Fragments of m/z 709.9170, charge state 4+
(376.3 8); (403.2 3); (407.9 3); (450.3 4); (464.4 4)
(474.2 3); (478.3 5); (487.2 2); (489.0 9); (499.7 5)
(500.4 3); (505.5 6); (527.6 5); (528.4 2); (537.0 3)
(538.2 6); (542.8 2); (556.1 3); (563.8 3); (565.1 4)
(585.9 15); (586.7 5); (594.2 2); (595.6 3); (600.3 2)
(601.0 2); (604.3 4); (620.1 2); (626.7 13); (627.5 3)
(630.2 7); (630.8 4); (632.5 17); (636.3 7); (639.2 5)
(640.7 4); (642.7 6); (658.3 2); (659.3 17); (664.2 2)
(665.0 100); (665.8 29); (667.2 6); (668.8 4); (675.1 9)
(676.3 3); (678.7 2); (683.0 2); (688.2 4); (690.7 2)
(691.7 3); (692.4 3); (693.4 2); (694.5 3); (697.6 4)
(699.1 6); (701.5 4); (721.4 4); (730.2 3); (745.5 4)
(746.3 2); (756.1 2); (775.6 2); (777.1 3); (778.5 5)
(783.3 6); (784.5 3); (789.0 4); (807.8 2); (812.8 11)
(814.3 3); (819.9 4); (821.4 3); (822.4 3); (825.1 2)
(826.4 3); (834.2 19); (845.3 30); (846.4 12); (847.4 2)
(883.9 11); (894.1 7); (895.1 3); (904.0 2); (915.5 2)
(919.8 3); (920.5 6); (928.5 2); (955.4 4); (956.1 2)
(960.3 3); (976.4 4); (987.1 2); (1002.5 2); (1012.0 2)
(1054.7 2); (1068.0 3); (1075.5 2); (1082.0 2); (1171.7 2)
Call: [+229.1629]-REELGLAGDLILRPNN[+0.9840]GIWIK[+229.1629] (85%); or [+229.1629]-REELGLAGDLILRPN[+0.9840]NGIWIK[+229.1629] (5%)
Modifications: a TMT 6/10/11-plex tag on the N-terminus, deamidation on N16 and a TMT 6/10/11-plex tag on K21
Elemental formula: C123[13C]8H216N32[15N]2O35
Intensity explained: 18%
Bond coverage: 6 of 20
Observed mass: 2835.639 Da
Peak annotations (top candidate): 376.3 y_1; 489.0 y_2; 585.9 b_9++; 675.1 y_3 or y_16+++; 814.3 b_5; 834.2 y_12++; 845.3 y_5; 846.4 y_5 13C; 960.3 y_6

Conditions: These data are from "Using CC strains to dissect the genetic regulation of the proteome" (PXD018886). Taxon: Mus musculus. Sample details: material: liver; strain: Collaborative Cross inbred strains (mixed); mixed: 10 Collaborative Cross mice of both sexes plus pooled reference channel. The proteins were cleaved with trypsin. The peptide ions were fragmented by CID; the mass spectrometer was Orbitrap Fusion Lumos. Fragment masses are of low resolution, good to about 0.5 m/z.